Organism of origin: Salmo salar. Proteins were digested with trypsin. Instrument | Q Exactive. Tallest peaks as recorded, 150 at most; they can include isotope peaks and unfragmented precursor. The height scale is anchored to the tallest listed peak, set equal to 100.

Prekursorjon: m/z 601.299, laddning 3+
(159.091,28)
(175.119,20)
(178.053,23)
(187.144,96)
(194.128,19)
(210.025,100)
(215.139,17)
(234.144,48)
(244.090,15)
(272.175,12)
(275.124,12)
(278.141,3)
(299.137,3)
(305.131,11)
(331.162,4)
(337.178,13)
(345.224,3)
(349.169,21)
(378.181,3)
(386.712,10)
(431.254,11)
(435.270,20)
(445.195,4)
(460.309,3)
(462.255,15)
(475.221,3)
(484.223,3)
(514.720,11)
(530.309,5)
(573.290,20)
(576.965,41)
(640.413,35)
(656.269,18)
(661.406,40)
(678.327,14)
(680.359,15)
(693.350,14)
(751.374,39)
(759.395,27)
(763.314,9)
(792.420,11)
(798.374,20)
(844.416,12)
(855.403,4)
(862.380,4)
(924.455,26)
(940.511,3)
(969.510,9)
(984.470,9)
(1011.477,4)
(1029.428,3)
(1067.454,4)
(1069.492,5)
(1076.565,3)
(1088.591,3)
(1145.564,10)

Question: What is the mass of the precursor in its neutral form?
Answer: Result 1800.875 Da; calc: (m/z − 1.00728) × 3.

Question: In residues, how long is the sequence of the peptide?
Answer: Residue count: 15.

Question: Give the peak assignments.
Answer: 234.144 (y2 +SK) | 349.169 (y3 +N[Deamidated]) | 462.255 (y4 +L) | 678.327 (y6 +TD) | 1069.492 (y9 +DYI) | 215.139 (b2 +TI) | 1011.477 (b8) | 331.162 (y3-H2O) | 187.144 (a2) | 445.195 (int(TDLN[Deamidated]))

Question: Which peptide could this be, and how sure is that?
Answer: {"TIDQFKDYITDLN[Deamidated]SK": "98%"}